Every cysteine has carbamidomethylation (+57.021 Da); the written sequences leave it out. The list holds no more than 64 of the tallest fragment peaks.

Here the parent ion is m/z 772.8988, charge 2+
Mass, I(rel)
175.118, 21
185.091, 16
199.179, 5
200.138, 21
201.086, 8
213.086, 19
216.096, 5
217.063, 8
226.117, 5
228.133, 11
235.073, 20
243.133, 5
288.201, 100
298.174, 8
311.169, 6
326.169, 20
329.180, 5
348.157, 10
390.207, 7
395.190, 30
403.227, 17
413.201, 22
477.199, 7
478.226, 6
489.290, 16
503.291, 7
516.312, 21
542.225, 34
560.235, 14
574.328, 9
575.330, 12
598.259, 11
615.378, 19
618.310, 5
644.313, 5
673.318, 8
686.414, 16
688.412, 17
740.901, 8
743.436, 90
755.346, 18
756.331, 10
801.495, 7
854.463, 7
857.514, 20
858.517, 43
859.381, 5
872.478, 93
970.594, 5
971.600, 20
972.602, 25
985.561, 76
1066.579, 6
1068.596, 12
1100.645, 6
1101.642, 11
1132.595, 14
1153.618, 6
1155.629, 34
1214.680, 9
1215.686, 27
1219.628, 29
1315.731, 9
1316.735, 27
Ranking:
#1 (+27.99)-AEISMLEGAVLDIR (confidence 40%)
#2 AEIS(+27.99)MLEGAVLDIR (confidence 25%)
#3 something else (confidence 35%)
Neutral mass: 1543.783 Da
What each peak is (best match): 175.118 y(1); 201.086 a(2); 228.133 internal-GAV; 243.133 internal-EI; 288.201 y(2); 403.227 y(3); 516.312 y(4); 542.225 b(5)-H2O; 560.235 b(5); 615.378 y(5); 673.318 b(6); 686.414 y(6); 743.436 y(7); 854.463 y(8)-H2O; 859.381 b(8); 872.478 y(8); 985.561 y(9)

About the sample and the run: In terms of species, the sample is from Mus musculus. The sample: material: neutrophils; treatment: fMLP; bait GST-Rac1-G15A; extract: GST-Rac1-G15A pull-down, high-pH reversed-phase fractions. Proteolysis was carried out with trypsin. The instrument was Orbitrap Fusion Lumos, and the fragmentation method was HCD.